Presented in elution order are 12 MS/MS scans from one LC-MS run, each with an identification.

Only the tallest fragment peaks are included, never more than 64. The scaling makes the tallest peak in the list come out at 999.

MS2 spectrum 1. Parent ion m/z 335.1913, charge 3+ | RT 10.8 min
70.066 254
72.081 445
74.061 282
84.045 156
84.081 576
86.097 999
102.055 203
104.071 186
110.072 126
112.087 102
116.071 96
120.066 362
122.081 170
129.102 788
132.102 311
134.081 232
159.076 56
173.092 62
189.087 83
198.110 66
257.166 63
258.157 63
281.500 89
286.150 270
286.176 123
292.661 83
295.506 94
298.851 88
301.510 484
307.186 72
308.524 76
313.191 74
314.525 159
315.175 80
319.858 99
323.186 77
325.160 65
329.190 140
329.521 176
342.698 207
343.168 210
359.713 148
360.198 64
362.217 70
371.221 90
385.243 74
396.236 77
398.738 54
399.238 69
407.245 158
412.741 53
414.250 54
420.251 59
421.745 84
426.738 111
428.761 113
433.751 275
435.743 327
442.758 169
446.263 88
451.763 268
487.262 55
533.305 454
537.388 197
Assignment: REGKGRIST
Confidence: 90%
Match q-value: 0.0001
Residues whose order the peaks leave open: R1-E2, G5-R6
Fragment annotation:
m/z 74.06: imm. T
m/z 84.05: imm. E-H2O
m/z 84.08: imm. K-NH3
m/z 86.10: imm. L/I
m/z 102.06: y1-H2O
m/z 112.09: imm. R-NH3
m/z 120.07: y1
m/z 189.09: y2-H2O
m/z 258.16: a2
m/z 286.15: b2
m/z 315.18: a3
m/z 325.16: b3-H2O
m/z 329.19: precursor-H2O^3+
m/z 329.52: precursor-NH3^3+
m/z 342.70: b6^2+
m/z 343.17: b3
m/z 359.71: y7^2+
m/z 399.24: b7^2+
m/z 433.75: b8-H2O^2+
m/z 442.76: b8^2+
m/z 533.31: y5

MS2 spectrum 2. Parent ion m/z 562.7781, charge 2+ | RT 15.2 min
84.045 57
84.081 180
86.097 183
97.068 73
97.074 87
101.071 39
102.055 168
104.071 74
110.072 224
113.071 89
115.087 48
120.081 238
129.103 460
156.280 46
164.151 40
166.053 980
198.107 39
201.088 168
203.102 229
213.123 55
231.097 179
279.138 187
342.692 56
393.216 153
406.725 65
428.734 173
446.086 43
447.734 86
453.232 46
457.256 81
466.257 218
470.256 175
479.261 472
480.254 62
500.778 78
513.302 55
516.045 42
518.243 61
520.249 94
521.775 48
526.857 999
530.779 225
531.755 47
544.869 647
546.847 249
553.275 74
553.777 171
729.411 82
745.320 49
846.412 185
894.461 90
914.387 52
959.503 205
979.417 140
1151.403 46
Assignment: TEKKTEEIM(ox)
Confidence: 90%
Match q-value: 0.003
Residues whose order the peaks leave open: T1-E2, K3-E7
Fragment annotation:
m/z 84.05: imm. E-H2O
m/z 84.08: imm. K-NH3
m/z 86.10: imm. L/I
m/z 102.06: imm. E
m/z 166.05: y1
m/z 203.10: a2
m/z 231.10: b2
m/z 279.14: y2
m/z 447.73: y7^2+
m/z 470.26: b4-NH3
m/z 480.25: b8^2+
m/z 530.78: precursor-CH4SO^2+
m/z 553.78: precursor-H2O^2+
m/z 846.41: b7
m/z 894.46: y7
m/z 959.50: b8

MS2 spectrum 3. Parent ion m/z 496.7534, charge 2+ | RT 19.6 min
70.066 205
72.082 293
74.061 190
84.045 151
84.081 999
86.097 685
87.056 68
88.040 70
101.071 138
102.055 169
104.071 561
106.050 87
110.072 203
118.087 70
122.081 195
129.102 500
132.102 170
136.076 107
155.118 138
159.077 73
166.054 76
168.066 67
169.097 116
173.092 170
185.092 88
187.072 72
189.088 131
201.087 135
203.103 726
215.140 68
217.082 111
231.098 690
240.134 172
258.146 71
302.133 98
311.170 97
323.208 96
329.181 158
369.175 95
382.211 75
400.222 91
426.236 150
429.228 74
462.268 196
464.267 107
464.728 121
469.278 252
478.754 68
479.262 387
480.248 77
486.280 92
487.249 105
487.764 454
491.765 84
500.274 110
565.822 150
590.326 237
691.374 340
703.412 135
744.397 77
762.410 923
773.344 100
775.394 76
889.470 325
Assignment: TEATQSRTV
Confidence: 99%
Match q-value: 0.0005
Residues whose order the peaks leave open: T1-E2, S6-T8
Fragment annotation:
m/z 72.08: imm. V
m/z 74.06: a1
m/z 84.05: imm. E-H2O
m/z 101.07: imm. Q
m/z 102.06: imm. E
m/z 118.09: y1
m/z 203.10: a2
m/z 231.10: b2
m/z 302.13: b3
m/z 462.27: y4
m/z 590.33: y5
m/z 691.37: y6
m/z 744.40: y7-H2O
m/z 762.41: y7

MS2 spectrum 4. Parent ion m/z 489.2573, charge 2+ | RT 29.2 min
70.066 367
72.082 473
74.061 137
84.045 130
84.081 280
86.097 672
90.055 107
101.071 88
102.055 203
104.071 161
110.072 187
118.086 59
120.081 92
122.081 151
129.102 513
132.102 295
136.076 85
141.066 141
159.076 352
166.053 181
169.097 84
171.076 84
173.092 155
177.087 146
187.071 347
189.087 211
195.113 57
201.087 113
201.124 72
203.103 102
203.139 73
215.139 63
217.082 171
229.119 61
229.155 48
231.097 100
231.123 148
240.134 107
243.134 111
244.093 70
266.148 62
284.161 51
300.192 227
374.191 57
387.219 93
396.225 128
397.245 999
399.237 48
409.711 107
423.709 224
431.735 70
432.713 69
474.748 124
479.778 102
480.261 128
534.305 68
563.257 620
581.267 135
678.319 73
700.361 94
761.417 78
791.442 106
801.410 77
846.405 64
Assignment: GEEKHPPAL
Confidence: 99%
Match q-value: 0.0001
Residues whose order the peaks leave open: G1-E2, E3-K4
Fragment annotation:
m/z 70.07: imm. P
m/z 84.05: imm. E-H2O
m/z 84.08: imm. K-NH3
m/z 86.10: imm. L/I
m/z 102.06: imm. E
m/z 110.07: imm. H
m/z 132.10: y1
m/z 159.08: a2
m/z 169.10: internal PA
m/z 187.07: b2
m/z 195.11: internal PP
m/z 203.14: y2
m/z 266.15: internal PPA
m/z 300.19: y3
m/z 387.22: y7-H2O^2+
m/z 396.23: y7^2+
m/z 397.25: y4
m/z 423.71: b8^2+
m/z 534.31: y5
m/z 563.26: b5-H2O
m/z 581.27: b5
m/z 678.32: b6
m/z 791.44: y7
m/z 846.41: b8

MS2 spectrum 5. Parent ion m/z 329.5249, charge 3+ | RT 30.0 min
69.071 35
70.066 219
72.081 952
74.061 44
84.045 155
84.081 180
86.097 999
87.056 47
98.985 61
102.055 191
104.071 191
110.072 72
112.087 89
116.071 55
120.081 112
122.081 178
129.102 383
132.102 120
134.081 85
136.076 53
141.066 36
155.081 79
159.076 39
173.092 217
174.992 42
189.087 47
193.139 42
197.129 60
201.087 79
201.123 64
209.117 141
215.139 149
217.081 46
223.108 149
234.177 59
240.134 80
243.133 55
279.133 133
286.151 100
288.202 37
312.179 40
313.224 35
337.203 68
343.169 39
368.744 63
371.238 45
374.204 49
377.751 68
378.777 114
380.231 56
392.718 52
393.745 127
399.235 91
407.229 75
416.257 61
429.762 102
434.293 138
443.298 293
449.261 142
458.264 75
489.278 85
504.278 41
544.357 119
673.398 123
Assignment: AEIEKQRL
Confidence: 95%
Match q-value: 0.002
Residues whose order the peaks leave open: none
Fragment annotation:
m/z 84.05: imm. E-H2O
m/z 84.08: imm. K-NH3
m/z 86.10: imm. L/I
m/z 102.06: imm. E
m/z 112.09: imm. R-NH3
m/z 132.10: y1
m/z 173.09: a2
m/z 201.09: b2
m/z 288.20: y2
m/z 337.20: y5^2+
m/z 393.75: y6^2+
m/z 399.24: y3-NH3
m/z 416.26: y3
m/z 449.26: y7-H2O^2+
m/z 458.26: y7^2+
m/z 544.36: y4
m/z 673.40: y5

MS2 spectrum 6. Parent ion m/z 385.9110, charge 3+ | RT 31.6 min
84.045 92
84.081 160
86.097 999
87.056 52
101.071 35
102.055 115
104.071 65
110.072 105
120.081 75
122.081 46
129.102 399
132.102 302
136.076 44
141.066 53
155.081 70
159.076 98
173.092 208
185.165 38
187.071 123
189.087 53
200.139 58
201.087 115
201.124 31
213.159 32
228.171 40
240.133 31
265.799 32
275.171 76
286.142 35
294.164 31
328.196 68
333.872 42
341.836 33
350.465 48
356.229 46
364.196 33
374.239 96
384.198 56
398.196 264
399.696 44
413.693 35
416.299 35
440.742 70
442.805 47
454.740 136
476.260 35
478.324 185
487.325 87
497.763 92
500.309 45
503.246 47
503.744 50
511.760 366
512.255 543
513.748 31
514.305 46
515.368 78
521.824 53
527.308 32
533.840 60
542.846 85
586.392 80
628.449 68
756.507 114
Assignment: AEAKQIVRKL
Confidence: 99%
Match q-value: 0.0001
Residues whose order the peaks leave open: R8-K9
Fragment annotation:
m/z 84.05: imm. E-H2O
m/z 84.08: imm. K-NH3
m/z 86.10: imm. L/I
m/z 101.07: imm. Q
m/z 102.06: imm. E
m/z 132.10: y1
m/z 173.09: a2
m/z 200.14: y3-NH3^2+
m/z 201.09: b2
m/z 328.20: internal AKQ
m/z 416.30: y3
m/z 442.81: y7^2+
m/z 478.32: y8^2+
m/z 515.37: y4
m/z 533.84: y9-H2O^2+
m/z 542.85: y9^2+
m/z 628.45: y5
m/z 756.51: y6

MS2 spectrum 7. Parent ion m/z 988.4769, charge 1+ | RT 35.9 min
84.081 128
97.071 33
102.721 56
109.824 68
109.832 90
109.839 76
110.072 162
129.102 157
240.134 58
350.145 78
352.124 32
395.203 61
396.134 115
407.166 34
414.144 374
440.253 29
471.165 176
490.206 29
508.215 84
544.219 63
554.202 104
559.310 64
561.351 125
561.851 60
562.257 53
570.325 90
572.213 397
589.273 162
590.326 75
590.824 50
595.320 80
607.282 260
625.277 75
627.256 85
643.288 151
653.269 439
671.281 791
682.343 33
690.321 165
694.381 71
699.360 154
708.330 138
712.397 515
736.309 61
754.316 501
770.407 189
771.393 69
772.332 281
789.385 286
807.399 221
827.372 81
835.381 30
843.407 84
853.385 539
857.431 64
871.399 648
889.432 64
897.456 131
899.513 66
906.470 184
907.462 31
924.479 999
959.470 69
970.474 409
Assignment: M(ox)EHGTVTVV
Confidence: 99%
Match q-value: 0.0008
Residues whose order the peaks leave open: M1-E2
Fragment annotation:
m/z 110.07: imm. H
m/z 350.15: b3-CH4SO
m/z 395.20: internal HGTV
m/z 407.17: b4-CH4SO
m/z 414.14: b3
m/z 471.17: b4
m/z 508.22: b5-CH4SO
m/z 544.22: a5
m/z 554.20: b5-H2O
m/z 572.21: b5
m/z 607.28: b6-CH4SO
m/z 643.29: a6
m/z 653.27: b6-H2O
m/z 671.28: b6
m/z 694.38: y7-H2O
m/z 708.33: b7-CH4SO
m/z 712.40: y7
m/z 754.32: b7-H2O
m/z 772.33: b7
m/z 807.40: b8-CH4SO
m/z 843.41: a8
m/z 853.39: b8-H2O
m/z 871.40: b8
m/z 924.48: precursor-CH4SO
m/z 970.47: precursor-H2O

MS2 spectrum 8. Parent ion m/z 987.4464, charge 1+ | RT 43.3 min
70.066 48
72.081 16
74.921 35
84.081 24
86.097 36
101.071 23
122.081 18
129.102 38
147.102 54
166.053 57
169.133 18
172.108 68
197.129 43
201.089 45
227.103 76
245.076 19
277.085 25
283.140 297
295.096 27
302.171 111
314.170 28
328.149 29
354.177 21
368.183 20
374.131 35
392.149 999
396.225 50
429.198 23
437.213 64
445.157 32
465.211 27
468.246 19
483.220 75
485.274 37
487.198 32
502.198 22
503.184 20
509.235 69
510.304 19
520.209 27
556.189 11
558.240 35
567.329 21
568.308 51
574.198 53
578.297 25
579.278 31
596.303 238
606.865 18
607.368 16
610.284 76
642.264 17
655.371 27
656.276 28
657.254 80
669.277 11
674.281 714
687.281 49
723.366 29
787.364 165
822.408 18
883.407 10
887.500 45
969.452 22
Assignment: AELPGQPEM(ox)
Confidence: 99%
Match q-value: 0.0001
Residues whose order the peaks leave open: A1-E2, P4-G5
Fragment annotation:
m/z 70.07: imm. P
m/z 86.10: imm. L/I
m/z 101.07: imm. Q
m/z 166.05: y1
m/z 201.09: b2
m/z 227.10: internal PE
m/z 277.09: y2-H2O
m/z 283.14: internal PGQ
m/z 295.10: y2
m/z 314.17: b3
m/z 328.15: y3-CH4SO
m/z 392.15: y3
m/z 396.23: internal LPGQ
m/z 468.25: b5
m/z 502.20: y4-H2O
m/z 503.18: y4-NH3
m/z 509.24: internal PGQPE
m/z 520.21: y4
m/z 568.31: a6
m/z 578.30: b6-H2O
m/z 579.28: b6-NH3
m/z 596.30: b6
m/z 610.28: y6-CH4SO
m/z 656.28: y6-H2O
m/z 657.25: y6-NH3
m/z 674.28: y6
m/z 723.37: y7-CH4SO
m/z 787.36: y7
m/z 822.41: b8

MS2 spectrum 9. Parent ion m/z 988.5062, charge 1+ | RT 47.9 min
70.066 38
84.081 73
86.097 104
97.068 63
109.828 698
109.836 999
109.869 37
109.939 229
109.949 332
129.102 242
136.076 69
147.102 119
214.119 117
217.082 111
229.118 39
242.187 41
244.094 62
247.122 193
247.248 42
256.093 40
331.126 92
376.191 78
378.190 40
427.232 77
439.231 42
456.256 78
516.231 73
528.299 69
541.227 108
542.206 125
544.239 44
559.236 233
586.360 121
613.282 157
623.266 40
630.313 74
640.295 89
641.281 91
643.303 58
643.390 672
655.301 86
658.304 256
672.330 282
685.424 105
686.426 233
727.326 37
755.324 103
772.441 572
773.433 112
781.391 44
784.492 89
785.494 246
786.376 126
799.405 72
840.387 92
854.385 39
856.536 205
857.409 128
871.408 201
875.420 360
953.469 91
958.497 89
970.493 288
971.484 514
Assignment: SEEGLRNAL
Confidence: 99%
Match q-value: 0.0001
Residues whose order the peaks leave open: S1-E2
Fragment annotation:
m/z 86.10: imm. L/I
m/z 217.08: b2
m/z 456.26: y4-NH3
m/z 516.23: b5
m/z 586.36: y5
m/z 643.39: y6
m/z 655.30: b6-NH3
m/z 672.33: b6
m/z 772.44: y7
m/z 786.38: b7
m/z 840.39: b8-NH3
m/z 857.41: b8
m/z 970.49: precursor-H2O
m/z 971.48: precursor-NH3

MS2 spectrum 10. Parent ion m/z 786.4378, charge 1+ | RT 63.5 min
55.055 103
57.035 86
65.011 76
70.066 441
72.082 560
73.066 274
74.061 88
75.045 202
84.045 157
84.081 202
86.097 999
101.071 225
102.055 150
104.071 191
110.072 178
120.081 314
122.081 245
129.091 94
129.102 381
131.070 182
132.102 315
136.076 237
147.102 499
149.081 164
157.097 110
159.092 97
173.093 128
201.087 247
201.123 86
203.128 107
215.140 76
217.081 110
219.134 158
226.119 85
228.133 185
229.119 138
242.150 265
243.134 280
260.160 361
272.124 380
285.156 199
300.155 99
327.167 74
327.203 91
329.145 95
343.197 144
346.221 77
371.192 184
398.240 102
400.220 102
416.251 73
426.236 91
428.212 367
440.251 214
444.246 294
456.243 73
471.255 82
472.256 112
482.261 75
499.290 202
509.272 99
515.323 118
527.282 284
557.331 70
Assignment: AEAVGVQL
Confidence: 99%
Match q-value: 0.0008
Residues whose order the peaks leave open: A1-E2
Fragment annotation:
m/z 72.08: imm. V
m/z 84.05: imm. E-H2O
m/z 86.10: imm. L/I
m/z 101.07: imm. Q
m/z 102.06: imm. E
m/z 132.10: y1
m/z 173.09: a2
m/z 201.09: b2
m/z 228.13: internal AVG
m/z 242.15: y2-H2O
m/z 260.16: y2
m/z 272.12: b3
m/z 285.16: internal GVQ
m/z 300.16: internal EAV
m/z 327.20: internal AVGV
m/z 343.20: a4
m/z 371.19: b4
m/z 398.24: y4-H2O
m/z 400.22: a5
m/z 416.25: y4
m/z 428.21: b5
m/z 499.29: a6
m/z 509.27: b6-H2O
m/z 515.32: y5
m/z 527.28: b6

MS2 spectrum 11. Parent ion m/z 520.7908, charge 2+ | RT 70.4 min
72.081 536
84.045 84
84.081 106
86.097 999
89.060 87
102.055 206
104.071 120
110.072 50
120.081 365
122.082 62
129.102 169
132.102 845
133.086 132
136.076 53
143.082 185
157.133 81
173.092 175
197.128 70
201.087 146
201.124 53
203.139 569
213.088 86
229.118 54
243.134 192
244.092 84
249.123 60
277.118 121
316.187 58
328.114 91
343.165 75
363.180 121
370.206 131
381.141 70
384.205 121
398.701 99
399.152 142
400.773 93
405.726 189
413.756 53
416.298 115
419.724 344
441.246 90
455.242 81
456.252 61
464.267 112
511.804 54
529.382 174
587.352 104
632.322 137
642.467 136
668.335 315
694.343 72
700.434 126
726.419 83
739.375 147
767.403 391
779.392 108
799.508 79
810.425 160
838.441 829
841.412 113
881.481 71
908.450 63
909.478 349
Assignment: GERIPDVAAL
Confidence: 98%
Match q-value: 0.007
Residues whose order the peaks leave open: G1-I4, P5-D6
Fragment annotation:
m/z 72.08: imm. V
m/z 84.05: imm. E-H2O
m/z 86.10: imm. L/I
m/z 102.06: imm. E
m/z 132.10: y1
m/z 143.08: internal AA
m/z 203.14: y2
m/z 213.09: internal PD
m/z 384.21: b7^2+
m/z 419.72: b8^2+
m/z 455.24: b9^2+
m/z 456.25: b4
m/z 668.34: b6
m/z 767.40: b7
m/z 838.44: b8
m/z 881.48: a9
m/z 909.48: b9

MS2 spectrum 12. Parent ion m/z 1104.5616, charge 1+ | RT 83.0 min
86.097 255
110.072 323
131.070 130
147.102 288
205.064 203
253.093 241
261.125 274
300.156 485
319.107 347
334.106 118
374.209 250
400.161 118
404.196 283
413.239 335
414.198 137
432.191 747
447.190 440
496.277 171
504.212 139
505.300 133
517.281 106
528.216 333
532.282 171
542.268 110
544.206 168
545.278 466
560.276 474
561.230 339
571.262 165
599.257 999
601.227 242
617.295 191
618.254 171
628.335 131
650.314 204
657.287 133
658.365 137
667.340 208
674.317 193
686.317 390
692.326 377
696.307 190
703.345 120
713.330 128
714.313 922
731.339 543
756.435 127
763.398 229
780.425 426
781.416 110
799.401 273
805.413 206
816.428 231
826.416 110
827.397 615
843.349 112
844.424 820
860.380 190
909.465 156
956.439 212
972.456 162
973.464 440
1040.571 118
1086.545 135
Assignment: GEIIM(ox)GNIEL
Confidence: 99%
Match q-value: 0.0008
Residues whose order the peaks leave open: G1-I3
Fragment annotation:
m/z 86.10: imm. L/I
m/z 300.16: b3
m/z 319.11: internal M(ox)GN
m/z 374.21: internal IIM(ox)
m/z 413.24: b4
m/z 414.20: internal GNIE
m/z 432.19: internal IM(ox)GN
m/z 496.28: b5-CH4SO
m/z 532.28: a5
m/z 542.27: b5-H2O
m/z 560.28: b5
m/z 617.30: b6
m/z 628.34: y6-CH4SO
m/z 667.34: b7-CH4SO
m/z 674.32: y6-H2O
m/z 692.33: y6
m/z 703.35: a7
m/z 713.33: b7-H2O
m/z 714.31: b7-NH3
m/z 731.34: b7
m/z 780.43: b8-CH4SO
m/z 805.41: y7
m/z 816.43: a8
m/z 826.42: b8-H2O
m/z 827.40: b8-NH3
m/z 844.42: b8
m/z 909.47: b9-CH4SO
m/z 956.44: b9-NH3
m/z 973.46: b9
m/z 1086.55: precursor-H2O
Probably mixed in: HDFQAPYLL, charge 1, m/z 1103.55; its peaks: b2 253.09, b3 400.16, y4 505.30, b4 528.22, b5 599.26, b6 696.31, b8 972.46

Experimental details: Organism(s): Homo sapiens. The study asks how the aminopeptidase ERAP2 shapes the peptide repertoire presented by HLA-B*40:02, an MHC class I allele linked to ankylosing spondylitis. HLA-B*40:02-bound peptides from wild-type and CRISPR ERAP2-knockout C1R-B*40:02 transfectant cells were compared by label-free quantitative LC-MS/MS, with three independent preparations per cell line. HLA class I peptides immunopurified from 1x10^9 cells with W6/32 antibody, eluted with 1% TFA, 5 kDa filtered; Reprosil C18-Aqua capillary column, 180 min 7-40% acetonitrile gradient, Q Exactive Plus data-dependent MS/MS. The analysis was done without digesting the sample with a protease. These are HCD spectra.